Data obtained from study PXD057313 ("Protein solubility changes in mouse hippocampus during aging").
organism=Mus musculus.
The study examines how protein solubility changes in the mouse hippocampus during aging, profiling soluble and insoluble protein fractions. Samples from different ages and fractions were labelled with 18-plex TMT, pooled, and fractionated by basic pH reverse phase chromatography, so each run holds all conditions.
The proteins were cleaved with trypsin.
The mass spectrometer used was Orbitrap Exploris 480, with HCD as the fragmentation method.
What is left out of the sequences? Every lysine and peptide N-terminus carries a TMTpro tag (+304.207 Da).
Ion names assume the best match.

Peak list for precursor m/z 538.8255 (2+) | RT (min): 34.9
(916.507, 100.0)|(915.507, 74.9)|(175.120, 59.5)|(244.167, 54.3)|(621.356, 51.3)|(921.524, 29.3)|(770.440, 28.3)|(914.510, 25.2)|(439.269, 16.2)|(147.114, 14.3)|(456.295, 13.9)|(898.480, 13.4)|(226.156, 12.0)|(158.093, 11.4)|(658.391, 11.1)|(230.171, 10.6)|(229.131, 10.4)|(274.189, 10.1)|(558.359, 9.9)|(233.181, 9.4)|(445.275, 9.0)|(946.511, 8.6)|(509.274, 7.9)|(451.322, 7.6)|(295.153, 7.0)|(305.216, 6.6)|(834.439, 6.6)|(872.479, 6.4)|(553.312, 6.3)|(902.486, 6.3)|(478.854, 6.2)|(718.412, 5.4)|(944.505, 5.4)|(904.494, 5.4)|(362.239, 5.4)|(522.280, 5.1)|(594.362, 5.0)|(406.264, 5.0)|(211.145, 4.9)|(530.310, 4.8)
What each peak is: y1 175.12 | y4 456.30 | b1 406.26 | b3 621.36 | b4 718.41 | y1-NH3 158.09 | y2-NH3 229.13 | y4-NH3 439.27 | y5-NH3 553.31 | prec-NH3++ 530.31 | cleaved tag 305.22
Proposed sequence: TTNPLAR
Confidence: fairly confident, 90%
Modified residues: only the fixed ones | Molecular formula: C40[13C]7H82N12[15N]2O14 | Precursor error: +5.0 ppm | Explained intensity: 28% | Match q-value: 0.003 | From protein: NHS-like protein 2 (Nhsl2, B1AXH1) | Organism: Mus musculus